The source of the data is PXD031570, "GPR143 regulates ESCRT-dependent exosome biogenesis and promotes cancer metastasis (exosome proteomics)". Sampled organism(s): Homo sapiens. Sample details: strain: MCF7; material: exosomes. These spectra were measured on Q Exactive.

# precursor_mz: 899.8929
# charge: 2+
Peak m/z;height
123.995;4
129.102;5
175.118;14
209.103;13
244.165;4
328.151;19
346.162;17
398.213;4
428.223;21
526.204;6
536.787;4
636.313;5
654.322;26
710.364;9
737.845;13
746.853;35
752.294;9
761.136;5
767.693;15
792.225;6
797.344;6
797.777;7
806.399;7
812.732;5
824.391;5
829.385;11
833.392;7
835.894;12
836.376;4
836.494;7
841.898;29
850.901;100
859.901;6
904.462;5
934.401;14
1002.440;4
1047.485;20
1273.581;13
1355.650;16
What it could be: unassigned
Neutral mass: 1797.771 Da